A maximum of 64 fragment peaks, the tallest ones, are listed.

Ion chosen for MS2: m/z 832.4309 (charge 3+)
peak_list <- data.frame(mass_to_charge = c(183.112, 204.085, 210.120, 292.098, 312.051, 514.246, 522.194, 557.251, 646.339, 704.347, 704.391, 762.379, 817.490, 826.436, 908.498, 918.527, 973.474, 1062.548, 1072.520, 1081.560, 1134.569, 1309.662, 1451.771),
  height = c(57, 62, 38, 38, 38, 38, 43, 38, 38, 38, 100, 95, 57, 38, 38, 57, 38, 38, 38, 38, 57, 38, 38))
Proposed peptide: QVSDGVAHIHASFNNTIVTITDR [uncertain]
Observed mass: 2494.271 Da
Peak annotations: 210.120 b_2-H2O, 514.246 b_10-NH3 2+, 704.391 y_6, 817.490 y_7, 826.436 precursor-H2O 3+, 918.527 y_8, 1134.569 y_21 2+, 1451.771 y_13

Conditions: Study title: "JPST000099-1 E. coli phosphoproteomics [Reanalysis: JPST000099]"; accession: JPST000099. The analysed material came from Escherichia coli. Conditions of this sample: extract: phosphopeptide enrichment. Proteolytic enzyme: trypsin. These spectra were measured on TripleTOF 5600.